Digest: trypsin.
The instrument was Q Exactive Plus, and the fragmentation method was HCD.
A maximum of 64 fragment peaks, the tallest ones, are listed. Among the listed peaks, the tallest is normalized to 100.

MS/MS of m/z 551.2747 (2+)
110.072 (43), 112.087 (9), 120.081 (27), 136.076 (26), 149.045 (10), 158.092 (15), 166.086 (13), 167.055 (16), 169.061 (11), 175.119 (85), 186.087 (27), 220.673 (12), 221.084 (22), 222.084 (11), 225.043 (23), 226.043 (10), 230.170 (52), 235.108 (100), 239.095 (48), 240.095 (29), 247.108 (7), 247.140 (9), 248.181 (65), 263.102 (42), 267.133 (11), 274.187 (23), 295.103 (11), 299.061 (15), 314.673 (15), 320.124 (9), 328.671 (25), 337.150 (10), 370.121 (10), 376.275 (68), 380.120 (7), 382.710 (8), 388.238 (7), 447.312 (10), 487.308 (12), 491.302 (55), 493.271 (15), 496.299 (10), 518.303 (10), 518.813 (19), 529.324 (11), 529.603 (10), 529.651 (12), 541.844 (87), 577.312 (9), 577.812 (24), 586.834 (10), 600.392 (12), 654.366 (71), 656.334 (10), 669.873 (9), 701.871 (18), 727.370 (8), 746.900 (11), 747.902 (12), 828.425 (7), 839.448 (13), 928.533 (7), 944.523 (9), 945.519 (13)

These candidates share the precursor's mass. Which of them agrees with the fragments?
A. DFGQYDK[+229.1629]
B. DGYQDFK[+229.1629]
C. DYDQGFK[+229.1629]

A, peptide DFGQYDK[+229.1629]. The matched b and y ions number 6 for A, 1 for B and 1 for C.

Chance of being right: 0.95
Fragment ions: y1 = 376.28; y2 = 491.30; y3 = 654.37; y5 = 839.45; b2 = 263.10; b3 = 320.12; y4-H2O²⁺ = 382.71; a2 = 235.11; Imm-F = 120.08; Imm-Y = 136.08; intact tag = 230.17